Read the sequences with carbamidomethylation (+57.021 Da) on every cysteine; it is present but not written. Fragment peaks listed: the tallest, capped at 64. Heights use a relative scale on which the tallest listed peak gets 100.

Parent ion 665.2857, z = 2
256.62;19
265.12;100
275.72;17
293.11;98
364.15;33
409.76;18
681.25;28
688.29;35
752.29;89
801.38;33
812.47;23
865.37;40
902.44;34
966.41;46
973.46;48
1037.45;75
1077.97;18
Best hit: YEATIADM(+15.99)EDR (very high, 99%)
Elemental formula: C54H84N14O23S; Theoretical neutral mass: 1328.5554 Da; Intensity explained: 83%; Cleavages seen: 5 of 10; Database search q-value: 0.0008; Measured neutral mass: 1328.557 Da; Residues whose order the peaks leave open: Y1-E2, D7-R11
Fragment annotation: 681.25 = y5, 752.29 = y6, 865.37 = y7, 966.41 = y8, 1037.45 = y9, 293.11 = b2, 364.15 = b3, 688.29 = y6-CH4SO, 801.38 = y7-CH4SO, 973.46 = y9-CH4SO, 265.12 = a2

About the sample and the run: enzyme=trypsin. The spectra come from Orbitrap Exploris 480, and fragmentation was by HCD.